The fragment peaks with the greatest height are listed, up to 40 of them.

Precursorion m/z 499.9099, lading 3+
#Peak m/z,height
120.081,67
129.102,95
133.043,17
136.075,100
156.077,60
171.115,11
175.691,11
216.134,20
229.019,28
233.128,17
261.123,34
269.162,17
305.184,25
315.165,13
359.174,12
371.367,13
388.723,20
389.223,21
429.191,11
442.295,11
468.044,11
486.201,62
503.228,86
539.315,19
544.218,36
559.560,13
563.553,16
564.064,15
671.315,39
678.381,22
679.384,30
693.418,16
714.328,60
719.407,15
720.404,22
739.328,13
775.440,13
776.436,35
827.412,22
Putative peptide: KEMNPALGIDC(+57.02)LH 99%
Modified residues: carbamidomethylation on C11
Calculated monoisotopic mass: 1496.7116 Da
Error: -2.5 ppm
Intensity explained: 36%
Observed mass: 1496.708 Da
Annotation:
503.228 → b4
486.201 → b4-NH3
156.077 → y1
714.328 → y6
671.315 → b6
544.218 → y4
827.412 → y7
133.043 → imm(C(cam))
269.162 → y2
429.191 → y3

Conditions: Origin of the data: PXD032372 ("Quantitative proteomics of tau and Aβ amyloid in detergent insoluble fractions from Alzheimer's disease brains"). In terms of species, the sample is from Homo sapiens. Conditions of this sample: material: frontal cortex; clinical group: Alzheimer's disease. The digestion used Lys-N. Instrument: Orbitrap Eclipse; fragmentation: HCD.